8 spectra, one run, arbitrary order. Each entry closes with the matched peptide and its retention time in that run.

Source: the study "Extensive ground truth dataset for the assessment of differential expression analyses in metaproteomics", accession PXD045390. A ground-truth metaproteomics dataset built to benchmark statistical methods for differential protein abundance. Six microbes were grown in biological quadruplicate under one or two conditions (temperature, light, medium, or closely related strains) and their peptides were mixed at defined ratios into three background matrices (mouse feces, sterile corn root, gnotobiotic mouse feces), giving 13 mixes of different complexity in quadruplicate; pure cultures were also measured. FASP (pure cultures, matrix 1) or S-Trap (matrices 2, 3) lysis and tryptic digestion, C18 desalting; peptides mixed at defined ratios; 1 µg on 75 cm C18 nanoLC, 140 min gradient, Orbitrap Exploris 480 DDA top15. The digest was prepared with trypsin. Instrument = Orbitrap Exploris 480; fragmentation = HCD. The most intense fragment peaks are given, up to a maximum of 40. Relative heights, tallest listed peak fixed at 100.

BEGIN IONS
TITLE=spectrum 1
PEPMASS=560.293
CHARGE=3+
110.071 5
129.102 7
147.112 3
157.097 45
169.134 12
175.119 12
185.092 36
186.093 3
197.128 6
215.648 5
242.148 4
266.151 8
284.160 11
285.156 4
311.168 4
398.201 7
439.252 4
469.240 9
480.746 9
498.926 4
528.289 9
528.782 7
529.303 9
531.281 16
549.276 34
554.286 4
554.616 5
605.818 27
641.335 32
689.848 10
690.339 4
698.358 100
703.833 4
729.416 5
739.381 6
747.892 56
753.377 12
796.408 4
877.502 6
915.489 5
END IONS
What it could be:
  SPVNAIHQGSEEVRR (0.99)
Identified fragments: 110.071 is H immonium, 157.097 is a2, 169.134 is internal-PV-CO, 175.119 is y1, 185.092 is b2, 197.128 is internal-PV, 215.648 is y3++, 266.151 is b3-H2O, 284.160 is b3, 285.156 is internal-VNA, 398.201 is b4, 469.240 is b5, 480.746 is y8++, 531.281 is y14+++, 549.276 is y9++, 554.286 is parent-H2O+++, 554.616 is parent-NH3+++, 605.818 is y10++, 641.335 is y11++, 689.848 is y12-NH3++, 698.358 is y12++, 739.381 is y13-NH3++, 747.892 is y13++
RT: 40.6 min

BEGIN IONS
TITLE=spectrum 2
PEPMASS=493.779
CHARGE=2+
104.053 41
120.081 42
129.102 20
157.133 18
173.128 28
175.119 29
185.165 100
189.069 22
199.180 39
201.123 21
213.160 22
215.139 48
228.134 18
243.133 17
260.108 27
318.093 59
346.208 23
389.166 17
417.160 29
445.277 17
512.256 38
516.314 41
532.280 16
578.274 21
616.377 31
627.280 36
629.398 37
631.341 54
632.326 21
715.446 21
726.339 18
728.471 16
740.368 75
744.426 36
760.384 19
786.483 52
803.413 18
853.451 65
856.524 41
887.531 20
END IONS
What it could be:
  ELLDAVGAAK (0.99)
Identified fragments: 129.102 is y1-H2O, 201.123 is y2-NH3, 215.139 is a2, 243.133 is b2, 346.208 is y4, 445.277 is y5, 516.314 is y6, 631.341 is y7, 744.426 is y8
Likely also present: VISDDVILDHAER, charge 3, m/z 494.59; its peaks: 175.119 is y1, 213.160 is b2, 512.256 is y4, 627.280 is y5, 740.368 is y6, 853.451 is y7
RT: 69.3 min

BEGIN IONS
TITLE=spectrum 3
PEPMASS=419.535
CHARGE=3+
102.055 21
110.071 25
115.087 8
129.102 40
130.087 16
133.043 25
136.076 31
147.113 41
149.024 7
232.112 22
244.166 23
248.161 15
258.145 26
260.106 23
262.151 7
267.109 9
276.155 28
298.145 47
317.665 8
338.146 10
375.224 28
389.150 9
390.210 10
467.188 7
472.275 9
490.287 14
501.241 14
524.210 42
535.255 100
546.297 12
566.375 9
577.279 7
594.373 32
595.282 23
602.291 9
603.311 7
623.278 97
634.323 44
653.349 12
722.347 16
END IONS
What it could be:
  AEHEGVVC[+57.0215]VEK (0.99)
Identified fragments: 102.055 is E immonium, 110.071 is H immonium, 129.102 is y1-H2O, 130.087 is y1-NH3, 133.043 is C(cam) immonium, 147.113 is y1, 232.112 is internal-VC[+57.0215]-CO, 258.145 is y2-H2O, 260.106 is internal-VC[+57.0215], 267.109 is internal-EH, 276.155 is y2, 317.665 is y5++, 338.146 is b3, 375.224 is y3, 389.150 is internal-C[+57.0215]VE, 467.188 is b4, 524.210 is b5, 535.255 is y4, 595.282 is a6, 623.278 is b6, 634.323 is y5, 722.347 is b7
RT: 38.2 min

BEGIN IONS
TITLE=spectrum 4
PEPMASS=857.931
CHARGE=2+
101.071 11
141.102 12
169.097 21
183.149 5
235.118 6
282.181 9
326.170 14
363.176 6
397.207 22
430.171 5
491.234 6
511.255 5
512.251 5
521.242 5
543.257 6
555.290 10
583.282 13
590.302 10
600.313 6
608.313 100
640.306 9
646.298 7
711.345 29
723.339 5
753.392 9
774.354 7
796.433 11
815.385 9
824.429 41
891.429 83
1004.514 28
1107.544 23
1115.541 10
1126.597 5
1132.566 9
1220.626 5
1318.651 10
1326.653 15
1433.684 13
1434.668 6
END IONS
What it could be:
  APIDWQLPADPHGAQV (0.99)
Identified fragments: 101.071 is Q immonium, 141.102 is a2, 169.097 is b2, 235.118 is internal-PH, 282.181 is b3, 326.170 is internal-PID, 363.176 is internal-PHGA, 397.207 is b4, 430.171 is internal-DWQ, 491.234 is internal-PHGAQ, 512.251 is internal-PIDW, 543.257 is internal-IDWQ, 555.290 is a5, 583.282 is b5, 608.313 is y6, 640.306 is internal-PIDWQ, 711.345 is b6, 723.339 is y7, 753.392 is internal-PIDWQL, 796.433 is a7, 824.429 is b7, 891.429 is y9, 1004.514 is y10, 1107.544 is b10, 1115.541 is y11-NH3, 1132.566 is y11, 1318.651 is y12, 1433.684 is y13
RT: 103.4 min

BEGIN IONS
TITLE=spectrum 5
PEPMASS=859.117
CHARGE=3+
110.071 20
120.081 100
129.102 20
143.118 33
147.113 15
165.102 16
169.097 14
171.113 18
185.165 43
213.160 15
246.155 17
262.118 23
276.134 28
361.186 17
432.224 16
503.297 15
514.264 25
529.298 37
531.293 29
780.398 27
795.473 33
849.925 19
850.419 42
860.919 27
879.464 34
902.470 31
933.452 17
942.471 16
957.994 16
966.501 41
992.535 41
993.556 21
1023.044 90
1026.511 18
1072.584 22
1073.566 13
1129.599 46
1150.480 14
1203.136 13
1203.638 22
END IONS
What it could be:
  GLFNVIQGDRDTGPLLVNHPDVAK (0.90)
Identified fragments: 110.071 is H immonium, 120.081 is F immonium, 129.102 is y1-H2O, 143.118 is a2, 147.113 is y1, 171.113 is b2, 185.165 is internal-VI-CO, 213.160 is internal-VI, 262.118 is internal-FN, 361.186 is internal-FNV, 432.224 is b4, 503.297 is a5, 514.264 is b5-NH3, 529.298 is y5, 531.293 is b5, 780.398 is y7, 879.464 is y8, 902.470 is y17++, 957.994 is y18-NH3++, 966.501 is y18++, 1023.044 is y19++, 1129.599 is y21++, 1203.136 is y22++, 1203.638 is y22++ iso1
RT: 97.2 min

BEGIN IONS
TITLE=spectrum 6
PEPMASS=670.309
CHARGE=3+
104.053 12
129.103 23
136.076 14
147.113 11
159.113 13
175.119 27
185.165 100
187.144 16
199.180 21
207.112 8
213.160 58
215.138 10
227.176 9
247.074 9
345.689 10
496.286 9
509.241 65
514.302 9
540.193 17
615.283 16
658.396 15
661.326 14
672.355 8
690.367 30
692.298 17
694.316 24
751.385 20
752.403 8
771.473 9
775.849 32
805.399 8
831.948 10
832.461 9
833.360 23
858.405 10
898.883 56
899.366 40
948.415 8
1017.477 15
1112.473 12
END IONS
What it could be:
  IVMDYGTPDPDDPDRFR (0.99)
Identified fragments: 104.053 is M immonium, 136.076 is Y immonium, 175.119 is y1, 185.165 is a2, 213.160 is b2, 247.074 is internal-MD, 345.689 is y5++, 509.241 is y8++, 540.193 is internal-PDPDD, 615.283 is y10++, 672.355 is y5-H2O, 690.367 is y5, 694.316 is y12++, 775.849 is y13++, 805.399 is y6, 833.360 is y14++, 898.883 is y15++, 948.415 is y16++, 1017.477 is y8
RT: 80.9 min

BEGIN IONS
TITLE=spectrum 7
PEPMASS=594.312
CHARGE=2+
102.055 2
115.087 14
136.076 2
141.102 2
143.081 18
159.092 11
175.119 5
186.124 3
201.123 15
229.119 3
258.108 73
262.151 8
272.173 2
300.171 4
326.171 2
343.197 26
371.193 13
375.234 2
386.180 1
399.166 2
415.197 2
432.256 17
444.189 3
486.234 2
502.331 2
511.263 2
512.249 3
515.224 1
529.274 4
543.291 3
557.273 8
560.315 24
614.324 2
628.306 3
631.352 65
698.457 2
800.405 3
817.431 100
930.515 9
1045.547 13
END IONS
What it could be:
  AADIWAQGISR (0.99)
Identified fragments: 115.087 is a2, 143.081 is b2, 159.092 is W immonium, 175.119 is y1, 201.123 is internal-IS, 229.119 is internal-DI, 258.108 is b3, 262.151 is y2, 272.173 is internal-IW-CO, 300.171 is internal-IW, 343.197 is a4, 371.193 is b4, 375.234 is y3, 386.180 is internal-WAQ, 415.197 is internal-DIW, 432.256 is y4, 486.234 is internal-ADIW, 529.274 is a5, 543.291 is y5-NH3, 557.273 is b5, 560.315 is y5, 614.324 is y6-NH3, 628.306 is b6, 631.352 is y6, 800.405 is y7-NH3, 817.431 is y7, 930.515 is y8, 1045.547 is y9
RT: 75.9 min

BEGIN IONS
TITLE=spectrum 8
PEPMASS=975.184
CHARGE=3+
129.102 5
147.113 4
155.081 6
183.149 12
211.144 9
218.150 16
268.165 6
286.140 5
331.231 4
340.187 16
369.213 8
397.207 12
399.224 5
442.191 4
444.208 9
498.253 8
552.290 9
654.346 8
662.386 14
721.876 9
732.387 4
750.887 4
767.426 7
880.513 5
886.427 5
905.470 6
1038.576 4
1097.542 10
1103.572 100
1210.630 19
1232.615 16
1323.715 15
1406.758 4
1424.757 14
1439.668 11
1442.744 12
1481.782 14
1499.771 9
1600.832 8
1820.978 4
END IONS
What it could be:
  LSDQPIKEDALLTGPLEPTNEPYAIAK (0.99)
Identified fragments: 129.102 is y1-H2O, 147.113 is y1, 155.081 is internal-GP, 183.149 is internal-PI-CO, 211.144 is internal-PI, 218.150 is y2, 268.165 is internal-GPL, 331.231 is y3, 340.187 is internal-PLE, 369.213 is internal-LTGP, 397.207 is internal-GPLE, 442.191 is internal-EPTN, 444.208 is b4, 552.290 is y10++, 654.346 is b6, 662.386 is y6, 721.876 is y13++, 732.387 is b14-H2O++, 905.470 is y8, 1097.542 is b10, 1103.572 is y10, 1210.630 is b11, 1232.615 is y11, 1323.715 is b12, 1406.758 is b13-H2O, 1424.757 is b13, 1442.744 is y13, 1481.782 is b14, 1499.771 is y14, 1600.832 is y15, 1820.978 is b17
RT: 108.0 min